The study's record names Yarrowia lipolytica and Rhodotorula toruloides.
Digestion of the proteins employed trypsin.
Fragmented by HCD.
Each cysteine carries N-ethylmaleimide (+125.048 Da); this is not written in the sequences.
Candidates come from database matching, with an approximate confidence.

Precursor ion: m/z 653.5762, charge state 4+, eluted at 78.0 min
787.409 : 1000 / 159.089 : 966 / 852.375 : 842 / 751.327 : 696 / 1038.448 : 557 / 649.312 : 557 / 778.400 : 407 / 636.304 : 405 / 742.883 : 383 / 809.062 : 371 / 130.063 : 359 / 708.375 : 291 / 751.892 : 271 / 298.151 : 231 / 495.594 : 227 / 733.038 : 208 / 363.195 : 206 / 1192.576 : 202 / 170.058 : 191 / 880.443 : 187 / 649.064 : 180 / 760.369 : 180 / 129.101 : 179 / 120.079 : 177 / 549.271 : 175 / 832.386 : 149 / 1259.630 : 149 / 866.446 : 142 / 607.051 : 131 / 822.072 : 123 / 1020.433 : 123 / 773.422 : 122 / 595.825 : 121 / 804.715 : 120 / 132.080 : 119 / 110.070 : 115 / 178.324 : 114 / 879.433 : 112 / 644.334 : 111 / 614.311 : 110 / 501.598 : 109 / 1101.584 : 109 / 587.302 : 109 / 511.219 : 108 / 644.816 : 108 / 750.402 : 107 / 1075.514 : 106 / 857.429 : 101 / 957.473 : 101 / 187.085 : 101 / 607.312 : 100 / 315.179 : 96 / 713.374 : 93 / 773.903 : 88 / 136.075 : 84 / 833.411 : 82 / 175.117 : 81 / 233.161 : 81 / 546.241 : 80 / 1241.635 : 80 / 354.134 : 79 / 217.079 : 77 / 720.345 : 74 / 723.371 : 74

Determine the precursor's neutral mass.
Applying (m/z − 1.00728) × 4 yields 2610.276 Da.

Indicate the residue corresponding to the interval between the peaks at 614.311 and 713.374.
Delta = 99.063; match: valine (V) (residue mass 99.068).

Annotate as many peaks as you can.
110.070 = Imm-H; 159.089 = Imm-W; 175.117 = y1+; 217.079 = internal TD; 298.151 = b2-NH3+; 315.179 = b2+; 363.195 = y3+; 501.598 = b14+++; 511.219 = y8-NH3++; 546.241 = y9-H2O++; 549.271 = y4+; 587.302 = b16+++; 595.825 = b11++; 614.311 = b5+; 636.304 = y5+; 649.064 = precursor-H2O++++; 649.312 = precursor-NH3++++; 708.375 = b13++; 713.374 = b6+; 742.883 = b14-H2O++; 751.327 = y6+; 751.892 = b14++; 778.400 = b15-H2O++; 787.409 = b15++; 852.375 = y7+; 880.443 = b16++; 1020.433 = y8-H2O+; 1038.448 = y8+

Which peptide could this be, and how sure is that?
KWPMAVLLHGGPQSAWTDSWSTR
Estimated confidence: secure, 99%

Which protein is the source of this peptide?
Dipeptidyl-peptidase V (AAT19DRAFT_8736, A0A2T0AI30, Rhodotorula toruloides), residues 579 to 601; number of other genes with the same peptide: 1.

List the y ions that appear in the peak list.
y1, y3, y4, y5, y6, y7 and y8.

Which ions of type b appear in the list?
b2, b5, b6, b11, b13, b14, b15 and b16.